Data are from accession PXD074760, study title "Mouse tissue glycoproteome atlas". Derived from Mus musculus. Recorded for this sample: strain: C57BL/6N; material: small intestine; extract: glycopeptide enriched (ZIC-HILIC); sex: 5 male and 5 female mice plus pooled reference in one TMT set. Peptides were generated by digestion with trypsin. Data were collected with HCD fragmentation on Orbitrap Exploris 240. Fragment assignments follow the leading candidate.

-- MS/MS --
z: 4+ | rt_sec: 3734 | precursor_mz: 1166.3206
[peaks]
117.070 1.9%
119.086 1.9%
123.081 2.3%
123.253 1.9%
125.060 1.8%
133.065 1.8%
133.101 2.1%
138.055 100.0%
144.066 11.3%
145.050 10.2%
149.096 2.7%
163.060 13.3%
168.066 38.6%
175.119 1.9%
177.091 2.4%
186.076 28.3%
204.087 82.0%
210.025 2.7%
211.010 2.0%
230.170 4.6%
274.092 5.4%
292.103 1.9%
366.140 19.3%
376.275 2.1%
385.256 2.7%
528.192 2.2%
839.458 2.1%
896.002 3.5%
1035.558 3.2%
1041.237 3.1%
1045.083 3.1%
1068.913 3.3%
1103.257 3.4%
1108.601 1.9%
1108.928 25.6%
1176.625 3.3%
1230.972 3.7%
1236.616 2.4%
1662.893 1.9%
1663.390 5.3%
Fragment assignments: y1 = 175.119, y3 = 385.256, y12^2 = 839.458, y13^2 = 896.002, y16^2 = 1045.083, HexNAc fragment oxonium = 138.055, HexNAc fragment oxonium = 144.066, HexNAc-2H2O oxonium = 168.066, HexNAc-H2O oxonium = 186.076, HexNAc oxonium = 204.087, HexHexNAc oxonium = 366.140, Hex2HexNAc oxonium = 528.192, Y0^3 = 1041.237, Y1^3 = 1108.928, Y2^3 = 1176.625, Y1^2 = 1662.893, cleaved tag = 230.170, Y1^2 iso1 = 1663.390
Match: (tmt)-TSVNLSSDGQIIASQFMAYHK(tmt)PLR, glycosylated (about 1541 Da of glycan, composition uncertain)
Chance of being right: 0.90
Precursor neutral mass: 4661.253 Da